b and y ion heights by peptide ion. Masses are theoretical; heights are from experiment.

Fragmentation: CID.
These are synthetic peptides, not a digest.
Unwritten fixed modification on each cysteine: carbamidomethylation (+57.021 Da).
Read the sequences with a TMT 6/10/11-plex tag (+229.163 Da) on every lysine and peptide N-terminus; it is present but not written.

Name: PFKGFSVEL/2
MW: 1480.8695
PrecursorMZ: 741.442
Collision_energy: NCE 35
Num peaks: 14
444.789 4 b4 2+
474.291 2 b2
504.800 10 y7 2+
518.323 17 b5 2+
561.839 42 b6 2+
611.373 38 b7 2+
675.895 100 b8 2+
831.549 2 b3
888.571 1 b4
1008.593 3 y7
1035.639 2 b5
1122.671 2 b6
1155.661 1 y8
1221.740 1 b7

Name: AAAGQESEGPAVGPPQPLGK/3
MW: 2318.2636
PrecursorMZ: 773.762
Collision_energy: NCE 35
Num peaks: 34
301.207 6 b1
372.244 3 b2
376.276 16 y1
433.297 7 y2
443.282 6 b3
483.303 100 y7 2+
500.303 3 b4
511.813 51 y8 2+
546.381 6 y3
561.348 11 y9 2+
596.866 2 y10 2+
628.362 7 b5
643.434 26 y4
645.393 18 y11 2+
673.903 10 y12 2+
738.425 54 y13 2+
757.404 40 b6
781.941 2 y14 2+
844.436 7 b7
846.462 4 y15 2+
868.545 6 y6
910.491 3 y16 2+
939.002 3 y17 2+
965.598 52 y7
973.479 19 b8
974.521 4 y18 2+
1010.039 4 y19 2+
1022.620 91 y8
1030.500 10 b9
1121.688 3 y9
1127.553 2 b10
1198.590 4 b11
1297.659 27 b12
1354.680 39 b13

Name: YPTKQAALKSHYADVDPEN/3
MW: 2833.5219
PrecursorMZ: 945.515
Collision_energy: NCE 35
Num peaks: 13
359.156 7 y3
393.234 3 b1
574.347 3 b6 2+
666.408 3 b8 2+
845.037 13 b9 2+
888.553 7 b10 2+
957.082 7 b11 2+
1038.614 10 b12 2+
1074.133 7 b13 2+
1131.646 23 b14 2+
1181.180 10 b15 2+
1238.694 100 b16 2+
1331.809 7 b8